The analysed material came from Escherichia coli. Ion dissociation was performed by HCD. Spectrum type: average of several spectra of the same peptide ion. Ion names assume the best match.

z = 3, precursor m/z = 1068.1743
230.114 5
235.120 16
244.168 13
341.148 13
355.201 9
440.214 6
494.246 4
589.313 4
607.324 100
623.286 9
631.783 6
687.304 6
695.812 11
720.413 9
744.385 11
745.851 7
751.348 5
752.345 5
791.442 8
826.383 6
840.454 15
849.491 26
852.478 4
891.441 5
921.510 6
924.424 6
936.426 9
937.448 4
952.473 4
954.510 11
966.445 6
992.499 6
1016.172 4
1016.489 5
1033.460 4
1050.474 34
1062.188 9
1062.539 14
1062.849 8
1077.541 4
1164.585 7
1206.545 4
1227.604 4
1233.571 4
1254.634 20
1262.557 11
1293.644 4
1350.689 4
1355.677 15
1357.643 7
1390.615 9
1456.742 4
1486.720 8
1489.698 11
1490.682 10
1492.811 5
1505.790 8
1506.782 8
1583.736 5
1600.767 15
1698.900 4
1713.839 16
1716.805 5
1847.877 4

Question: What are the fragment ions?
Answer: y2 244.168, y5 607.324, y6 720.413, y7 791.442, y8 954.510, y10 1254.634, y11 1355.677, y12 1486.720, y13 1600.767, y14 1713.839, b4 494.246, b5 623.286, b6 751.348, b9 936.426, b10 1050.474, b12 1262.557, b12++ 631.783, b13 1390.615, b13++ 695.812, b14 1489.698, b16 1716.805, b17 1847.877, b17++ 924.424, b21++ 1206.545, y3-H2O 355.201, y5-H2O 589.313, y13-NH3 1583.736, b10-NH3 1033.460, b13-NH3++ 687.304, b18-NH3++ 966.445, b22-NH3++ 1233.571, p-H2O+++ 1062.188, int(PH) 235.120, int(PDQ) 341.148, int(PDQV) 440.214, p-H2O+++ 13C 1062.539, b14 13C 1490.682

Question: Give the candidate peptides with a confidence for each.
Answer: KMYAEQGGANPDQVLNMTWNYAIPHEPK
Certainty: 0.99

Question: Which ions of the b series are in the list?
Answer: b4, b5, b6, b9, b10, b12, b13, b14, b16, b17 and b21.